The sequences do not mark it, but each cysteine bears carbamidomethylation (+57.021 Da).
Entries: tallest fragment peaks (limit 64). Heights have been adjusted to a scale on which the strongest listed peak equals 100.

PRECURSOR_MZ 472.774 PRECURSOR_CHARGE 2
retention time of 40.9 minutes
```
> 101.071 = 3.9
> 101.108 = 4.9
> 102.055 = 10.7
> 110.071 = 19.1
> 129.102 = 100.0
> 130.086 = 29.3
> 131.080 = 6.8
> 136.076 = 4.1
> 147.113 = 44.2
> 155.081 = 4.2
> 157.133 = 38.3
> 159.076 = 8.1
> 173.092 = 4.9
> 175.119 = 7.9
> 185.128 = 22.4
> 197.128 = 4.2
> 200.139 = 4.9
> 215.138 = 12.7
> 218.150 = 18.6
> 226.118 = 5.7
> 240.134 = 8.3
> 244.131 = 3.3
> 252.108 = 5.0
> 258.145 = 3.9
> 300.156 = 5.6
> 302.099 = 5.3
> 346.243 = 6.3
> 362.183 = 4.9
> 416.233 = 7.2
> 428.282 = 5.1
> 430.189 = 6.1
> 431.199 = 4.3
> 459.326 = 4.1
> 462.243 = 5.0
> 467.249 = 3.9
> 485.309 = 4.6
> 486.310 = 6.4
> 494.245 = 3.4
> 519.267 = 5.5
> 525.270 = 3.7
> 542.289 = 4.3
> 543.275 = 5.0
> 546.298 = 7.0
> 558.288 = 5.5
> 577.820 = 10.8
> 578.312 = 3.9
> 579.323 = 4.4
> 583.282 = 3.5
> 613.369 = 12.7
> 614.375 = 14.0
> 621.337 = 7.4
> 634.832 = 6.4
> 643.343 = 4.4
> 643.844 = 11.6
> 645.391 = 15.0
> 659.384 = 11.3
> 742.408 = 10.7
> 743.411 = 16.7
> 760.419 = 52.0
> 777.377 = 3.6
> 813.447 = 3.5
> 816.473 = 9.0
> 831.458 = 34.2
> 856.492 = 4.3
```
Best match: LADGEIKAK - uncertain, 50%; LADGELKAK - uncertain, 50%
The I/L forms fit the peaks equally well.
Peak identities, assuming the first: imm(K) 101.11, imm(E) 102.06, y1-H2O 129.10, y1-NH3 130.09, y1 147.11, a2 157.13, b2 185.13, y2-H2O 200.14, y2 218.15, b3 300.16, DGE internal 302.10, y3 346.24, y8^2 416.23, y4 459.33, y6 645.39, y7-H2O 742.41, y7 760.42, y8-H2O 813.45, y8 831.46

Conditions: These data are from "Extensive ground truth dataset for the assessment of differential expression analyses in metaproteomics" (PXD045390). Enzyme: trypsin. The instrument in this experiment was Orbitrap Exploris 480; ions were fragmented by HCD.